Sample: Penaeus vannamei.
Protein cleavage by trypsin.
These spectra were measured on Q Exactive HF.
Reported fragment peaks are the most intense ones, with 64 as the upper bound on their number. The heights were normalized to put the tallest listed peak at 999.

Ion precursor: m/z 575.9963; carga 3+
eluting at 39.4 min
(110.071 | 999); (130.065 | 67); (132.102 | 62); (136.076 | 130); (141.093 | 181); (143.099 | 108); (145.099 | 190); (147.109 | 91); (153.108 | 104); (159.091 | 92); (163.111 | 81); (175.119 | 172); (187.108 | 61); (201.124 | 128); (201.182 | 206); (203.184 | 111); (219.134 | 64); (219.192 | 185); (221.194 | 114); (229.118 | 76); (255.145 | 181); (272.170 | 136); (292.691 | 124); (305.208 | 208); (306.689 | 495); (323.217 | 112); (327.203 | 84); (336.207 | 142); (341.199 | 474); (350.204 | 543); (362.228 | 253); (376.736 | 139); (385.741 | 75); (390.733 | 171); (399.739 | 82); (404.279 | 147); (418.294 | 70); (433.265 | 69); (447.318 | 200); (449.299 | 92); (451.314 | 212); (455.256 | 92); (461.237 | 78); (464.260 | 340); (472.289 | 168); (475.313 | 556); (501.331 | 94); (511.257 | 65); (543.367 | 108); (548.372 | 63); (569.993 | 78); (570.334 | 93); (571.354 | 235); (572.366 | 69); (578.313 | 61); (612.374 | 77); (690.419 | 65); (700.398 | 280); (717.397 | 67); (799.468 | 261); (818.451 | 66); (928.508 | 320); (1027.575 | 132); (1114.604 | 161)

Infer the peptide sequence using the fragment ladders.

Precursor m/z = 575.9963, charge = 3+, neutral mass = 1724.967 Da.

y ions: C-terminus first, starting mass water plus a proton (19.018):
y1 175.119: +156.101 = R
y2 272.170: +97.051 = P
y4 472.289: +200.119 = tentatively L/I + S, or T + V, order unknown
y5 571.354: +99.065 = V
y6 700.398: +129.044 = E
y7 799.468: +99.070 = V
y8 928.508: +129.040 = E
y9 1027.575: +99.067 = V
y10 1114.604: +87.029 = S
From the last y ion up to MH+: 611.37 = residues left unassigned

Reading from the N-terminal end, the b series starts at a proton (1.007):
b1 362.228: +361.221 = G with the terminal +304.21
b2 475.313: +113.085 = L/I
b3 612.374: +137.061 = H

Reading, N- to C-terminus: [+304.2054]-GLHSVEVEV[gap 200.119]PR (unresolved stretches are given as masses). Each L may be isoleucine.

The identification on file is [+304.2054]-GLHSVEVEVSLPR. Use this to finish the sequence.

The gap of 200.119 is SL, calculated 200.116.
Whole peptide: calculated 1724.973 Da, measured 1724.967.

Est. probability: 0.99
Interpreted peaks:
110.071: H immonium
175.119: y1
187.108: int. SV
201.124: int. SL
229.118: int. VE
255.145: y2-NH3
272.170: y2
306.689: b3^2
341.199: b4-H2O^2
350.204: b4^2
362.228: b1
390.733: b5-H2O^2
399.739: b5^2
447.318: a2
455.256: y4-NH3
464.260: b6^2
472.289: y4
475.313: b2
569.993: prec-H2O^3
571.354: y5
578.313: b8^2
612.374: b3
700.398: y6
799.468: y7
928.508: y8
1027.575: y9
1114.604: y10